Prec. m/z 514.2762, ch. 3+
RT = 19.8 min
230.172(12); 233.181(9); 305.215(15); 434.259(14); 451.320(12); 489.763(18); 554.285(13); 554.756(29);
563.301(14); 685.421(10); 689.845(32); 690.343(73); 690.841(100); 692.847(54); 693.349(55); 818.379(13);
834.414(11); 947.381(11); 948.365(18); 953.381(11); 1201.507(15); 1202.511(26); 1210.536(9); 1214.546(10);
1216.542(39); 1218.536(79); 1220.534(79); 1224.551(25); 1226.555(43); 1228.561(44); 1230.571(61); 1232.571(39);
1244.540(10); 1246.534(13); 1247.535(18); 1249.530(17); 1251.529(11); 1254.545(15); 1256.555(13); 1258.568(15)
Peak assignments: y_1 (451.32), y_3 (685.42), y_6++ (489.76), y_7++ (554.29), b_1 (434.26), b_2 (563.30), tag ion (305.22)
Sequence: [TMTpro]-EEAAEYAK[TMTpro] + a sodium ion in place of a proton (+21.982 Da) (site open) - 25% or something else - 75%
Measured neutral mass: 1539.807 Da

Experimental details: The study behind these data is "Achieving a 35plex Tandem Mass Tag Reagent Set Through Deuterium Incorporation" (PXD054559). The sample was prepared from Homo sapiens. The sample: material: cells. For digestion, trypsin was used. The fragmentation method was HCD.